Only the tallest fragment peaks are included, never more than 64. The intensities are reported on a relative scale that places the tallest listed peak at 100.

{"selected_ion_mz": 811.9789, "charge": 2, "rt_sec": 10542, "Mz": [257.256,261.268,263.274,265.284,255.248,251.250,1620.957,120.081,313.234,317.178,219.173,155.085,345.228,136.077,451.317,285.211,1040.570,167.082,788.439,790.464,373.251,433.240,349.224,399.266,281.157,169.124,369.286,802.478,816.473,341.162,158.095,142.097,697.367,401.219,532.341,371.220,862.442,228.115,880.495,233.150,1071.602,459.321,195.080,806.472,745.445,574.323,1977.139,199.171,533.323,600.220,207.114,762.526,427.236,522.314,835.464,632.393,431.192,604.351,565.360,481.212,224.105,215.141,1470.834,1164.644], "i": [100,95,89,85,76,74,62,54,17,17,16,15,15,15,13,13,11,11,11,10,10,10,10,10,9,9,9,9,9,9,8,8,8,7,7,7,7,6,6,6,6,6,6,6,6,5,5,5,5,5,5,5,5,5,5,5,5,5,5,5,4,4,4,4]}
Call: [TMTpro]-DLVSSLTSGLLTI [0.35]
Measured neutral mass: 1621.943 Da
Annotation:
215.141 → y2-H2O
233.150 → y2
459.321 → y4
533.323 → b2
632.393 → b3
788.439 → b5-H2O
806.472 → b5
1164.644 → b9

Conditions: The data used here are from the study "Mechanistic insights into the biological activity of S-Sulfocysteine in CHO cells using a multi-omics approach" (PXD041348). Biological source: Cricetulus griseus. The sample: run type: fraction series; strain: CHO-K1 GS; material: cells; extract: tryptic peptides, high pH reversed-phase fraction; fraction: fraction 4. Proteins were proteolysed with trypsin. Acquisition instrument: timsTOF Pro.